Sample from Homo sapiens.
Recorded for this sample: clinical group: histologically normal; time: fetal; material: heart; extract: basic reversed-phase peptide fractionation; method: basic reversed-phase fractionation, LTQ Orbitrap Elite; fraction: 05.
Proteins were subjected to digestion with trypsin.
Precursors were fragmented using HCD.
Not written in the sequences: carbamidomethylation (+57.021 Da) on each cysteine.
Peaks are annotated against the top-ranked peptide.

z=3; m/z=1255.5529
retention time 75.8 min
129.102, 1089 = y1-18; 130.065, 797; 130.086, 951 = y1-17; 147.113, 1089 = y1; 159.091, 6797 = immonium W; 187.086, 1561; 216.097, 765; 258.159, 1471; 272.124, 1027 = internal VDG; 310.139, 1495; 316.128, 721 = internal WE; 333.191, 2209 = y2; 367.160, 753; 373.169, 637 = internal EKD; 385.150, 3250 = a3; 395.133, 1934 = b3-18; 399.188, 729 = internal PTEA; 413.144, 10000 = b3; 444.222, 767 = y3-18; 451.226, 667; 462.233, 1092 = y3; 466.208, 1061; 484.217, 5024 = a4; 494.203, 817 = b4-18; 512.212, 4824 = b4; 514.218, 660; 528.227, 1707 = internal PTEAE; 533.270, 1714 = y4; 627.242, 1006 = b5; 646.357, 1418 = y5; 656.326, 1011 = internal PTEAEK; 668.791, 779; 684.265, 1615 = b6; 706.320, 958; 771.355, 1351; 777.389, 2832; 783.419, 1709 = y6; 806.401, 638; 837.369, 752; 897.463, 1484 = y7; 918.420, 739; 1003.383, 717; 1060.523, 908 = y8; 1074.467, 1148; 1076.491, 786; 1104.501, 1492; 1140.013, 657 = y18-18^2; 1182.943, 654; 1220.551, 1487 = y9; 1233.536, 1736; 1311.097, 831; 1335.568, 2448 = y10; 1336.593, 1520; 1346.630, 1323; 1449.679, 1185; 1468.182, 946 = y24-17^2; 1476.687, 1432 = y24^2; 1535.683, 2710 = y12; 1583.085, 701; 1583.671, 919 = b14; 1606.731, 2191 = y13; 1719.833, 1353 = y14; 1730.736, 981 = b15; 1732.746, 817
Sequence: [Gln->pyro-Glu]-QDWVDGEPTEAEKDFWELASLDCYNHLAEWK
How sure: 99%
PTMs: cyclisation to pyroglutamate on the N-terminus; Molecular formula: C170H234N40O56S; Calculated mass: 3763.6413 Da; Precursor error: -1.2 ppm; Bonds covered: 20 of 30; Protein's organism: Homo sapiens; Precursor neutral mass: 3763.637 Da; Order not fixed by the main ion series: Q1-W3, P8-D14, W16-E17, S20-L21